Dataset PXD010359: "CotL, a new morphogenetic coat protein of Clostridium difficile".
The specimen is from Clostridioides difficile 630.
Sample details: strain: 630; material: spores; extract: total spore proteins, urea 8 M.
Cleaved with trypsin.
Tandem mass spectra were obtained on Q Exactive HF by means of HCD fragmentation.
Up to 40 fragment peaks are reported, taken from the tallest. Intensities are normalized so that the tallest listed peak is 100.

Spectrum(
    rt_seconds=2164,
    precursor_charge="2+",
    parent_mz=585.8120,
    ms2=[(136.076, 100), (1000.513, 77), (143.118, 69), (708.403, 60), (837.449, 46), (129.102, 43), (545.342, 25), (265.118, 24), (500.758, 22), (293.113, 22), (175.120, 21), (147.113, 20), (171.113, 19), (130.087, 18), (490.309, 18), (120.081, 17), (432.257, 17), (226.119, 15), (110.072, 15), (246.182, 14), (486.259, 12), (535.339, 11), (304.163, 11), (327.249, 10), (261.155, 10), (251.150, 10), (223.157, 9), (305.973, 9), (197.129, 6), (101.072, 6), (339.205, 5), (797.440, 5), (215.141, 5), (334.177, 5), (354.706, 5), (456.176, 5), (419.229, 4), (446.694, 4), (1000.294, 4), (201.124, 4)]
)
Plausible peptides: {"AVYEYLKER": "99%"}
Molecular formula: C54H83N13O16
Theoretical neutral mass: 1169.6081 Da
Precursor mass error: +1.2 ppm
Intensity explained: 66%
Cleavages seen: 7 of 8
Source protein: Alanine--tRNA ligase (alaS, Q18BE7)
Organism: Clostridioides difficile
Neutral mass: 1169.609 Da
Order not shown by the fragments: A1-V2
Marked peaks:
136.08 Y immonium
143.12 a2+
171.11 b2+
175.12 y1+
265.12 internal YE-CO
293.11 internal YE
304.16 y2+
334.18 b3+
354.71 y5++
419.23 y6++
432.26 y3+
456.18 internal YEY
500.76 y7++
545.34 y4+
708.40 y5+
837.45 y6+
1000.51 y7+